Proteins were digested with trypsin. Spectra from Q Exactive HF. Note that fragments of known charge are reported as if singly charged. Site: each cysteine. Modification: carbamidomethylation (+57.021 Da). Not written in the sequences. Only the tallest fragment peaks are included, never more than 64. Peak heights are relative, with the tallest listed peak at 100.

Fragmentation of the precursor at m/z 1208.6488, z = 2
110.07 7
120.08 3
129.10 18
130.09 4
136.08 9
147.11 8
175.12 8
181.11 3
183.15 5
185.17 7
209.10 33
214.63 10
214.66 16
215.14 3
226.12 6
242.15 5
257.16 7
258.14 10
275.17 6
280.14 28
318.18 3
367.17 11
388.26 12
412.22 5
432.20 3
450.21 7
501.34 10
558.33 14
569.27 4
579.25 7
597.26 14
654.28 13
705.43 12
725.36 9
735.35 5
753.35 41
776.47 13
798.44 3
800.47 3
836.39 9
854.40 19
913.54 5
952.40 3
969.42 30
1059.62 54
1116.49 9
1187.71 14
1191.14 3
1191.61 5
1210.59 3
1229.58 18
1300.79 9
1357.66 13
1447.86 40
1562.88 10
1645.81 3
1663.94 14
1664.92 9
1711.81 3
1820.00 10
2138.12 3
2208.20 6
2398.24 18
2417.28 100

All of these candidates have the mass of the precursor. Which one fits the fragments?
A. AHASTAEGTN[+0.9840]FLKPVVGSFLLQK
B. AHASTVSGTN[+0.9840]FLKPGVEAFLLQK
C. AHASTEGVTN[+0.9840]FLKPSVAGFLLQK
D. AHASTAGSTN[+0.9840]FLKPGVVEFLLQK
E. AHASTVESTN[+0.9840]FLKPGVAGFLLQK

C, AHASTEGVTN[+0.9840]FLKPSVAGFLLQK. Looking at matched b and y ions, we get 8 for A, 8 for B, 24 for C, 8 for D and 10 for E.

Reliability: 0.99
Annotation:
- imm. H, 110.07
- imm. F, 120.08
- y1-H2O, 129.10
- y1-NH3, 130.09
- y1, 147.11
- a2, 181.11
- b2, 209.10
- internal-LQ, 242.15
- y2-H2O, 257.16
- y2-NH3, 258.14
- y2, 275.17
- b3, 280.14
- internal-GFL, 318.18
- b4, 367.17
- y3, 388.26
- internal-PSVAG, 412.22
- b5-H2O, 450.21
- y4, 501.34
- a6, 569.27
- b6-H2O, 579.25
- b6, 597.26
- b7, 654.28
- y6, 705.43
- a8, 725.36
- b8-H2O, 735.35
- b8, 753.35
- y7, 776.47
- b9-H2O, 836.39
- b9, 854.40
- b10-NH3, 952.40
- b10, 969.42
- y10, 1059.62
- b11, 1116.49
- y11, 1187.71
- b12, 1229.58
- y12, 1300.79
- b13, 1357.66
- y13, 1447.86
- y14, 1562.88
- y15, 1663.94
- y21, 2208.20